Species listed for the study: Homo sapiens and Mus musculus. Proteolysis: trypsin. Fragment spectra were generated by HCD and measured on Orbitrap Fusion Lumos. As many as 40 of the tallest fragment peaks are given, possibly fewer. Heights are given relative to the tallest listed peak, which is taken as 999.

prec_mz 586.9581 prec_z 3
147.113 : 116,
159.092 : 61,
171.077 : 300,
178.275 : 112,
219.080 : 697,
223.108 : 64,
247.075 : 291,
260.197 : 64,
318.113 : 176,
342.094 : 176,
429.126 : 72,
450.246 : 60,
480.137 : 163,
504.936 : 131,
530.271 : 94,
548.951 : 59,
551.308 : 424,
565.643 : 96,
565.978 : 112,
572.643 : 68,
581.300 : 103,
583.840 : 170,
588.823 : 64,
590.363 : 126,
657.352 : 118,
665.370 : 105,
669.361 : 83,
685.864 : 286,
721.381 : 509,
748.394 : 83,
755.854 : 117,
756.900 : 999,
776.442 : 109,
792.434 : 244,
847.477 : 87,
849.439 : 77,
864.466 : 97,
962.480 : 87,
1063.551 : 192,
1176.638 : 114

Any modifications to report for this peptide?
Nope.

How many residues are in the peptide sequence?
It contains 16 residues.

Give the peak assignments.
y1+ +K = 147.11, y5+ = 590.36, y6+ +W = 776.44, y7+ +A = 847.48, y9+ +SE = 1063.55, y10+ +L = 1176.64, y10++ = 588.82, y11++ +H = 657.35, y12++ +G = 685.86, y13++ +A = 721.38, y14++ +A = 756.90, y14+++ = 504.94, b2+ +DM = 247.08, b3+ +A = 318.11, y14-NH3++ = 748.39, a2+ = 219.08, immonium W = 159.09

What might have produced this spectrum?
DMAAGHLSEAWSRVTK (prob. 99%)